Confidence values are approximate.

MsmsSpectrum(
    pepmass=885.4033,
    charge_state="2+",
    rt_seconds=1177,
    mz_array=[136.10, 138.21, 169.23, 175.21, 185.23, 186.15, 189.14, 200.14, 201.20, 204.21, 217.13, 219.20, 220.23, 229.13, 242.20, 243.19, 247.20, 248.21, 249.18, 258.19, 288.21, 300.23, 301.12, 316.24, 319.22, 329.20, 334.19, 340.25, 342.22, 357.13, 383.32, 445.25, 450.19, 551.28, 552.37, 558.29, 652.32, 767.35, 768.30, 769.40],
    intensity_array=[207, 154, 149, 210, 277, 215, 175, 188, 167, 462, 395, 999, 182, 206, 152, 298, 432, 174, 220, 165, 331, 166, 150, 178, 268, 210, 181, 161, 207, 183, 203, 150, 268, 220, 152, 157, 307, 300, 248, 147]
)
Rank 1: FVSEAQNNIDTTMN[Deamidated]GK [confident]
Calculated monoisotopic mass: 1768.7938 Da | Backbone bonds with an ion: 8 of 15 | Protein match: Motile sperm domain-containing protein 2 (409739, A0A7M7TEZ2) | Residues: 238-253 | Observed mass: 1768.792 Da | Residues the ladder does not order: F1-V2, E4-I9, G15-K16
Fragment ions: 204.21 y2 | 319.22 y3 | 450.19 y4 | 551.28 y5 | 652.32 y6 | 767.35 y7 | 247.20 b2 | 334.19 b3 | 229.13 b2-H2O | 316.24 b3-H2O | 445.25 b4-H2O | 219.20 a2

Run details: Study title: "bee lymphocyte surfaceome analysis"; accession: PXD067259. Sample organism: Apis mellifera. The study maps the cell surface proteome (surfaceome) of honey bee hemocytes to catalogue proteins that mediate immune cell interactions. Hemocytes were shaved with trypsin to release surface peptides, which were analysed by shotgun proteomics alongside transcriptomics. The protease used was trypsin. For these measurements the instrument was Orbitrap Exploris 240 and fragmentation was done by HCD. Fragment tolerance: 0.5 m/z.